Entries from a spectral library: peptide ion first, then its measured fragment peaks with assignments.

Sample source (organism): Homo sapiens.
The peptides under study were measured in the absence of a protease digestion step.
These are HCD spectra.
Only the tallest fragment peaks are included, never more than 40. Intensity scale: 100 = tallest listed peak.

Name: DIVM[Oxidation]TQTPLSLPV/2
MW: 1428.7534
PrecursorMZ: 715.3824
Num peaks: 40
120.081 1
133.086 2
169.133 2
183.150 1 internal PL-CO
183.869 1
187.108 3
211.144 1 internal PL
215.104 3
215.139 100 y(2)
215.161 2
220.323 1
227.317 1
261.127 2
280.166 5 internal PLS-H2O
298.177 2 internal PLS
328.186 4 b(3)
328.224 3 y(3)
344.164 1
393.249 2
475.221 5 b(4)
478.195 2 internal M[Oxidation]TQT
511.081 1
558.264 2 b(5)-H2O
576.270 3 b(5)
625.385 1 y(6)
670.373 2
674.991 1
686.321 1 b(6)-H2O
697.367 4
704.322 2 b(6)
723.392 2
735.910 2
741.383 2
787.362 6 b(7)-H2O
805.378 10 b(7)
1085.536 1
1148.846 1
1149.955 2
1150.907 1
1151.867 1
Assignment confidence: very strong, 99%